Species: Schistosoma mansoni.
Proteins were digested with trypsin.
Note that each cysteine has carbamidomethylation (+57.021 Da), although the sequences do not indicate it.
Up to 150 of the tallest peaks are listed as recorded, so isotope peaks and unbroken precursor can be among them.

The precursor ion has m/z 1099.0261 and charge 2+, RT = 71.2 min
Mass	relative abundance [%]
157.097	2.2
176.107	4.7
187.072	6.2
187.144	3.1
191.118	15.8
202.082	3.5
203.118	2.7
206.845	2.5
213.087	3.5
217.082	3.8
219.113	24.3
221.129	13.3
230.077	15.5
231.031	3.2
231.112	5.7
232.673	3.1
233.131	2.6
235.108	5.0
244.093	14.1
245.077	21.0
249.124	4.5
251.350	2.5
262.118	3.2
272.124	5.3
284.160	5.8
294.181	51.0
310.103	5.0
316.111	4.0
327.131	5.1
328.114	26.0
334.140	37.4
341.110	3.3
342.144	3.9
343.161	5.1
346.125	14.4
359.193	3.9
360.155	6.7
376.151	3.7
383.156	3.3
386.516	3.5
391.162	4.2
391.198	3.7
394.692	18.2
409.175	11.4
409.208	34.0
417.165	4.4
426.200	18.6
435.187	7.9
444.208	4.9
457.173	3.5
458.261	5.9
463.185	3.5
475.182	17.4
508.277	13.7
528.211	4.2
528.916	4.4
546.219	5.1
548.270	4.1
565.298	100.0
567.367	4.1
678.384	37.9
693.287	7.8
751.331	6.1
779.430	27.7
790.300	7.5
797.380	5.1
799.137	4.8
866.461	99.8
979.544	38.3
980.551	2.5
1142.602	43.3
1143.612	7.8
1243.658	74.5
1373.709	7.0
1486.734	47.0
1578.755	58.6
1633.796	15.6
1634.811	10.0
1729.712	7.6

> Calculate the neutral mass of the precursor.
That works out to 2196.038 Da: (m/z − 1.00728) × 2.

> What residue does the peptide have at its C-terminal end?
The residue is lysine (K).

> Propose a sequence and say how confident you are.
FADETFNETYISTIGVDFK
Conf.: 99%

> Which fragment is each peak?
157.097	internal GV
187.072	internal AD
191.118	a2
217.082	internal DE-CO
219.113	b2
221.129	internal TF-CO
231.112	internal TF-H2O
244.093	internal NE
245.077	internal DE
249.124	internal TF
262.118	internal FN
272.124	internal GVD
294.181	y2
316.111	internal ADE
328.114	internal DET-H2O
334.140	b3
346.125	internal DET
359.193	internal STIG
391.162	internal FNE
391.198	y3-H2O
409.208	y3
417.165	internal ADET
435.187	a4
463.185	b4
508.277	y4
546.219	b5-H2O
548.270	y5-NH3
565.298	y5
678.384	y6
693.287	b6-H2O
779.430	y7
866.461	y8
979.544	y9
980.551	y9 isotope
1142.602	y10
1143.612	y10 isotope
1243.658	y11
1486.734	y13
1633.796	y14
1634.811	y14 isotope

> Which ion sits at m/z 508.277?
The signal at m/z 508.277 is annotated y4: the last 4 residues (VDFK), charge 1+.

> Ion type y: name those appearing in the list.
y2, y3, y4, y5, y6, y7, y8, y9, y10, y11, y13 and y14.

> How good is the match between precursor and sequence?
Against the calculated m/z of 1099.0204, the error is +5.2 ppm.